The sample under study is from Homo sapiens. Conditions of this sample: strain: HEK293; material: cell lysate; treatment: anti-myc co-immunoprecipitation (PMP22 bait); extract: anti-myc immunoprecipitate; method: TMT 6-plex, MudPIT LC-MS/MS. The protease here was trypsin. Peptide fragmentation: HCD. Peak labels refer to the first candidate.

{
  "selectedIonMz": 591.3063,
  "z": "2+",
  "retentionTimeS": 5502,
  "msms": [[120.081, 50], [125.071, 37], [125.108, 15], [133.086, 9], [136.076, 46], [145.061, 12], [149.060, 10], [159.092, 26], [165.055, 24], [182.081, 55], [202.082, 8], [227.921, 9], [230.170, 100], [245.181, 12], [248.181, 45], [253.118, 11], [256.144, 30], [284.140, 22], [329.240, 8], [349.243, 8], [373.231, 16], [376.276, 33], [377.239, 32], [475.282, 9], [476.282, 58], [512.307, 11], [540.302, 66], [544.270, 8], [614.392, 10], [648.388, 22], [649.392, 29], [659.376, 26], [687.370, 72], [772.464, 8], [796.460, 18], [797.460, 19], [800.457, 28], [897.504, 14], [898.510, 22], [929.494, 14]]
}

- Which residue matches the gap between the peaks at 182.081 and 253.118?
  The residue mass of alanine (A) is 71.037, which matches the gap of 71.037.

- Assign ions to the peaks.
  182.081: y1 | 253.118: y2 | 377.239: b1 | 540.302: b2 | 687.370: b3 | 800.457: b4 | 929.494: b5 | 349.243: a1 | 512.307: a2 | 659.376: a3 | 772.464: a4 | 120.081: F immonium | 136.076: Y immonium | 230.170: tag ion

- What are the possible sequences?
  [TMT6plex]-FYFLEAY (high, 99%)

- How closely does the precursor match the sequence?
  From the calculated m/z, 591.3077, an error of -2.3 ppm follows.